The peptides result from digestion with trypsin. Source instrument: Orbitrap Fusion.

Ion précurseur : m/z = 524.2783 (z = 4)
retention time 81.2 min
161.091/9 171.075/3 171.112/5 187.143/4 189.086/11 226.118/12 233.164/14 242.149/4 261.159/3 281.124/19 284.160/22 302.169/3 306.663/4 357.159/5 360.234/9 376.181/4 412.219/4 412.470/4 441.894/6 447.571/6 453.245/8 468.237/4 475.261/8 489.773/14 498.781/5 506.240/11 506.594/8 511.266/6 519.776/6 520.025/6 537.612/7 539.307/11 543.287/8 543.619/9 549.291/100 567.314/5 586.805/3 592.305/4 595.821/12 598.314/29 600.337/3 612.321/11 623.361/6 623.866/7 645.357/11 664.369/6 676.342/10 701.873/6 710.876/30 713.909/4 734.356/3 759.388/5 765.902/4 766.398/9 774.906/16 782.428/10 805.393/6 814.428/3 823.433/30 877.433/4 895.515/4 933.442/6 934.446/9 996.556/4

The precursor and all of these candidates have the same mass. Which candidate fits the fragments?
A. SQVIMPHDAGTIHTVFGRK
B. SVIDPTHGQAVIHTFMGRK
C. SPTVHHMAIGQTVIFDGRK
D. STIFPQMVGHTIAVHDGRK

STIFPQMVGHTIAVHDGRK, candidate D.

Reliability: very high
Explained peaks: [(161.091, "a2"), (171.075, "b2-H2O"), (171.112, "internal-AV"), (189.086, "b2"), (226.118, "internal-PQ"), (233.164, "internal-IF-CO"), (261.159, "internal-IF"), (284.160, "b3-H2O"), (302.169, "b3"), (306.663, "y5++"), (357.159, "internal-PQM"), (360.234, "y3"), (475.261, "y4"), (489.773, "y9-H2O++"), (498.781, "y9++"), (519.776, "precursor-H2O++++"), (520.025, "precursor-NH3++++"), (549.291, "y15+++"), (567.314, "y10++"), (595.821, "y11++"), (598.314, "y16+++"), (612.321, "y5"), (645.357, "y12++"), (701.873, "y13-H2O++"), (710.876, "y13++"), (765.902, "y14-H2O++"), (766.398, "y14-NH3++"), (774.906, "y14++"), (782.428, "y7"), (805.393, "b7"), (814.428, "y15-H2O++"), (823.433, "y15++"), (895.515, "y8"), (996.556, "y9")]